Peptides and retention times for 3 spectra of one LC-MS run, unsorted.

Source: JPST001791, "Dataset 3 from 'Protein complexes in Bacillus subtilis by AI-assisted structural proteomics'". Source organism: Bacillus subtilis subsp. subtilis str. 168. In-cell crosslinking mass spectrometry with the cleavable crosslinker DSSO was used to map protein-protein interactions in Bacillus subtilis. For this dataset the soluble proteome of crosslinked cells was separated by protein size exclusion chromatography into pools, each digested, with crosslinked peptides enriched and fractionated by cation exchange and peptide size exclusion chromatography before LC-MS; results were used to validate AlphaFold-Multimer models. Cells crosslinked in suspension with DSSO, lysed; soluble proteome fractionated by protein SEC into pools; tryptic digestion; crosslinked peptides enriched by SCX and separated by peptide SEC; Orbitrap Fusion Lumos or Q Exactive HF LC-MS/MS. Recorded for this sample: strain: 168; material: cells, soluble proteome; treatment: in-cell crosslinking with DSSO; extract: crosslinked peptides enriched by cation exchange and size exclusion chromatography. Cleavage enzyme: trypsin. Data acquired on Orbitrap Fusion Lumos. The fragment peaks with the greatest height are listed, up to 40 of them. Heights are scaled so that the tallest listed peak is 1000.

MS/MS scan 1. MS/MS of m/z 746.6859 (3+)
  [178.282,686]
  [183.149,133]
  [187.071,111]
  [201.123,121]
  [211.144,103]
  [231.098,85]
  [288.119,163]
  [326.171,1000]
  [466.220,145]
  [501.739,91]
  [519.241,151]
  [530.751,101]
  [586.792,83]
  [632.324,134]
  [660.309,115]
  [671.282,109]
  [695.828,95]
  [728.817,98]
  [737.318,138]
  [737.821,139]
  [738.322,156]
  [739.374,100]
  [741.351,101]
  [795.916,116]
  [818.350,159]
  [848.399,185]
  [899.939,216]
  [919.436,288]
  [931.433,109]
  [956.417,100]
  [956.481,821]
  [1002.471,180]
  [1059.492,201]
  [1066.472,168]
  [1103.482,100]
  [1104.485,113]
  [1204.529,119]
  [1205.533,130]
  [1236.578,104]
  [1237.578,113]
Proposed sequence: HSM[+15.9949]EVAFLAGLM[+15.9949]ASELGEDAK
Match probability: 99%
Peak identities:
- 519.241: y5
- 632.324: y6
- 848.399: y8
- 919.436: y9
- 1066.472: y10
- 1236.578: y12
- 671.282: b6
- 818.350: b7
- 931.433: b8
- 466.220: b8^2
- 1002.471: b9
- 501.739: b9^2
- 1059.492: b10
- 586.792: b11^2
- 660.309: b12^2
- 695.828: b13^2
- 201.123: y2-NH3
- 288.119: internal ASE
- 1237.578: y12+i
RT (min): 59.4

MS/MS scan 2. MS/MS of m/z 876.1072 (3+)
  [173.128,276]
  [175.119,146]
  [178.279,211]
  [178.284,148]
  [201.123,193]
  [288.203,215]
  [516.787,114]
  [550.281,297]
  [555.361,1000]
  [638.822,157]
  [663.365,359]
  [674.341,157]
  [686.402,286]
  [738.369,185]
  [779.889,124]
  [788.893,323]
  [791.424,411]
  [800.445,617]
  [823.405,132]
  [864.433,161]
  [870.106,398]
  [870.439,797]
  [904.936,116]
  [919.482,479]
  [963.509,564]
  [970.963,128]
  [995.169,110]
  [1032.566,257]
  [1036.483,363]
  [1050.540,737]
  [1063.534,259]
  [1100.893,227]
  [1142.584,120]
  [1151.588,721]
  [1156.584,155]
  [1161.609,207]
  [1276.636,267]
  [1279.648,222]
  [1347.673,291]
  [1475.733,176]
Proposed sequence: RMYVLQQLEDAQTSYNMPAVLR
Match probability: 99%
Peak identities:
- 175.119: y1
- 288.203: y2
- 555.361: y5
- 686.402: y6
- 800.445: y7
- 963.509: y8
- 1050.540: y9
- 1151.588: y10
- 1279.648: y11
- 550.281: b4
- 663.365: b5
- 791.424: b6
- 919.482: b7
- 1032.566: b8
- 516.787: b8^2
- 1161.609: b9
- 1276.636: b10
- 638.822: b10^2
- 1347.673: b11
- 674.341: b11^2
- 1475.733: b12
- 738.369: b12^2
- 788.893: b13^2
- 970.963: b16^2
- 1036.483: b17^2
- 779.889: b13-H2O^2
- 823.405: b14-H2O^2
- 904.936: b15-H2O^2
- 870.106: precursor-H2O^3
- 870.439: precursor-NH3^3
RT (min): 69.7

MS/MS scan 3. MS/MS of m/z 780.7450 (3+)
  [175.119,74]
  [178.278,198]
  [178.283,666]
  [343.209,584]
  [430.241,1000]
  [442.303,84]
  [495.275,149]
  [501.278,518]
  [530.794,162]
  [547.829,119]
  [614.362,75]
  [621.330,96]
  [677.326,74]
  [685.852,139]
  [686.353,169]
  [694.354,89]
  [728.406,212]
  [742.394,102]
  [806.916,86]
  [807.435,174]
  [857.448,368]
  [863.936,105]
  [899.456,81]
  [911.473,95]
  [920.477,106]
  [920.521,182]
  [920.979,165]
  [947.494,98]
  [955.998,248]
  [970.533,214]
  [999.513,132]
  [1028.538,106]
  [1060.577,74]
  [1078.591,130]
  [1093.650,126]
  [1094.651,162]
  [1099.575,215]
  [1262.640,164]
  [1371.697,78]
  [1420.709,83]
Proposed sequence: QHSLLDIISAYEIENLASPAR
Match probability: 99%
Peak identities:
- 175.119: y1
- 343.209: y3
- 430.241: y4
- 501.278: y5
- 614.362: y6
- 728.406: y7
- 857.448: y8
- 970.533: y9
- 1099.575: y10
- 1262.640: y11
- 1420.709: y13
- 694.354: b6
- 807.435: b7
- 920.521: b8
- 1078.591: b10
- 621.330: b11^2
- 685.852: b12^2
- 742.394: b13^2
- 806.916: b14^2
- 863.936: b15^2
- 920.477: b16^2
- 955.998: b17^2
- 999.513: b18^2
- 677.326: b6-NH3
- 495.275: b9-H2O^2
- 1060.577: b10-H2O
- 530.794: b10-H2O^2
- 911.473: b16-H2O^2
- 686.353: b12^2+i
- 920.979: b16^2+i
RT (min): 89.1